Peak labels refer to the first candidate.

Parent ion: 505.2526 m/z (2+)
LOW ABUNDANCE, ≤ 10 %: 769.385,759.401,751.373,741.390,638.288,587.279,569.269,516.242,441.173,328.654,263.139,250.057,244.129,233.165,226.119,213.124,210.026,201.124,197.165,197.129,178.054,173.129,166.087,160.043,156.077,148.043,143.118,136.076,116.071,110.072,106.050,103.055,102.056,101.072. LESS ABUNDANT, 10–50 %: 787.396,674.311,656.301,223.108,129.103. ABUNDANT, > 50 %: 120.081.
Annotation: y2 223.108, b2 244.129, b6 516.242, b7 587.279, b8 674.311, b9 787.396, b2-H2O 226.119, b7-H2O 569.269, b8-H2O 656.301, b8-H2O(2+) 328.654, b9-H2O 769.385, a9 759.401, internal-SI-CO 173.129, internal-SI 201.124, Imm-F 120.081
ID: KDGTGGASIFG
Probability: 99%
Other candidates: -
PTMs: none
Monoisotopic mass: 1008.4876 Da
Error: +3.0 ppm
Intensity explained: 72%
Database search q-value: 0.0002

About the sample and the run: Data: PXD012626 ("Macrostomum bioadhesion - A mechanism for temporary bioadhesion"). Sample species: Macrostomum lignano. Sample conditions: strain: DV1; material: tail tissue; extract: deglycosylated. The protease used was Lys-N. Data were collected with HCD fragmentation on Q Exactive.